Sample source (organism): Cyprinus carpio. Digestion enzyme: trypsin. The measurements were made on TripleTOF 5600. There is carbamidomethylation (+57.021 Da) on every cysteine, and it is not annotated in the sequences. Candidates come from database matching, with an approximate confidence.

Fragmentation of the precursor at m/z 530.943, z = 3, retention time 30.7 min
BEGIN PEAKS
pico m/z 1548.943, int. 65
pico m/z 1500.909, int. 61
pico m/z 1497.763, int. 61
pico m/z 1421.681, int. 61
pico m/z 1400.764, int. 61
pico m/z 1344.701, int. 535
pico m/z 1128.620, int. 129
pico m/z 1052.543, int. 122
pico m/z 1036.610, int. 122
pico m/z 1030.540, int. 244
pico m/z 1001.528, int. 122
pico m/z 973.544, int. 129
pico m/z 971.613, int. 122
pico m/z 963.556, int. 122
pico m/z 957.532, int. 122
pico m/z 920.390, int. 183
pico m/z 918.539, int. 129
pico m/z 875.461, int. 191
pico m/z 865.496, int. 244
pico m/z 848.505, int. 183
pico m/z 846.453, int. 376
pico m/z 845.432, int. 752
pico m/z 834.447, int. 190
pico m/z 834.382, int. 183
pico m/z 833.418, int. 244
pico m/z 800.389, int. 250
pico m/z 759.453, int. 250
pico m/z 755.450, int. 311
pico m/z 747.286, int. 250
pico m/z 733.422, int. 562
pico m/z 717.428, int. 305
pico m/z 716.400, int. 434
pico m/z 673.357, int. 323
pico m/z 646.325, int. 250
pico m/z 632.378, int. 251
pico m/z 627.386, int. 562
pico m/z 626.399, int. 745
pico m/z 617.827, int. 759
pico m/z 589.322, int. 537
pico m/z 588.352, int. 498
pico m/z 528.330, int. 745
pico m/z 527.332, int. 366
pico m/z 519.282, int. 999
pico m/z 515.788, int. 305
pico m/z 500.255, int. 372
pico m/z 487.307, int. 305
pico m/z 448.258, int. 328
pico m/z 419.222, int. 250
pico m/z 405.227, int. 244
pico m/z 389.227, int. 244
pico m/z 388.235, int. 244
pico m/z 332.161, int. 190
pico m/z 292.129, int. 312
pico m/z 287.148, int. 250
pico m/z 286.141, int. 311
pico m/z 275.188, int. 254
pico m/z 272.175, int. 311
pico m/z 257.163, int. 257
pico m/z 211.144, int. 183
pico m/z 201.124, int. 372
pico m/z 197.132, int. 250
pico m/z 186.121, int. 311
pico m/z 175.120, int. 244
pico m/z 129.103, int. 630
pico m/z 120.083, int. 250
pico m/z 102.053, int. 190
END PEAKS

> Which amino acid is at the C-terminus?
Arginine (R)

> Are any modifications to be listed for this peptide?
No modifications to list.

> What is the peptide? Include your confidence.
DLQGFGKEQTVNVR - 0.99

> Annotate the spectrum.
617.83 y11(2+) | 845.43 y7 | 589.32 y10(2+) | 1344.70 y12-H2O | 588.35 y5 | 716.40 y6 | 201.12 a2 | 673.36 y12-NH3(2+) | 487.31 y4 | 515.79 y9(2+) | 257.16 y2-NH3 | 120.08 immonium F | 175.12 y1 | 388.24 y3 | 973.54 y8

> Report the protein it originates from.
Desmocollin 2 like (A0A8C1WYW6), residues 677 to 690 (other genes whose proteins hold it: 16).